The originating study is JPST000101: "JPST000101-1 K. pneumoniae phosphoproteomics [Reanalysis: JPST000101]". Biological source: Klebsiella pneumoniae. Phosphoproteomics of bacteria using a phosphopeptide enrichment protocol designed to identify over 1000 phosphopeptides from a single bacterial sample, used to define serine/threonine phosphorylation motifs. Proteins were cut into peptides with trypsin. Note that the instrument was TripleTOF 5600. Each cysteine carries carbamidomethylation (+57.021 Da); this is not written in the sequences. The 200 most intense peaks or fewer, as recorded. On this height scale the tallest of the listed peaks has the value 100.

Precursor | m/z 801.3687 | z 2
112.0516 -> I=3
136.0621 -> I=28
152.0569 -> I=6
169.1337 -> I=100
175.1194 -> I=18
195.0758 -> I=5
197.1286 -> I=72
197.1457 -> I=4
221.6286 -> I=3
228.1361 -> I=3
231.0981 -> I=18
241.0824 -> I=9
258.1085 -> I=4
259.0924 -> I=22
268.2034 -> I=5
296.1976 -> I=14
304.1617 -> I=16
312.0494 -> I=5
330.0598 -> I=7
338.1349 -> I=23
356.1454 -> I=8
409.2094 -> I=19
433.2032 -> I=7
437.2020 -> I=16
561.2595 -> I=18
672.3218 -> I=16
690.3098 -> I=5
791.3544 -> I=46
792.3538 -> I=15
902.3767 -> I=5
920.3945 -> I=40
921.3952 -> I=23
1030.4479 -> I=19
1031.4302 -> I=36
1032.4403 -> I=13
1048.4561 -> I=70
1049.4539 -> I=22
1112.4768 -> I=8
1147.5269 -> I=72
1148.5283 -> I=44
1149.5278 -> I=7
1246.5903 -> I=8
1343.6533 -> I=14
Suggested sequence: EEPVVQETEQEER
Confidence in the match: almost certain, 99%
Alternatives: nothing close
Modified residues: none; Calculated monoisotopic mass: 1600.7217 Da; Intensity explained: 89%; Cleavages seen: 11 of 12; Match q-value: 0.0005; Measured neutral mass: 1600.723 Da
Interpreted peaks:
| m/z | ion |
|---|---|
| 175.1194 | y1 |
| 304.1617 | y2 |
| 433.2032 | y3 |
| 561.2595 | y4 |
| 690.3098 | y5 |
| 791.3544 | y6 |
| 920.3945 | y7 |
| 1048.4561 | y8 |
| 1147.5269 | y9 |
| 1246.5903 | y10 |
| 1343.6533 | y11 |
| 672.3218 | y11++ |
| 259.0924 | b2 |
| 356.1454 | b3 |
| 902.3767 | y7-H2O |
| 1030.4479 | y8-H2O |
| 1031.4302 | y8-NH3 |
| 241.0824 | b2-H2O |
| 338.1349 | b3-H2O |
| 437.2020 | b4-H2O |
| 231.0981 | a2 |
| 169.1337 | internal PV-CO |
| 197.1286 | internal PV |
| 228.1361 | internal VQ |
| 258.1085 | internal QE |
| 296.1976 | internal PVV |
| 792.3538 | y6 iso1 |
| 921.3952 | y7 iso1 |
| 1032.4403 | y8-NH3 iso1 |
| 1049.4539 | y8 iso1 |
| 1148.5283 | y9 iso1 |
| 1149.5278 | y9 iso2 |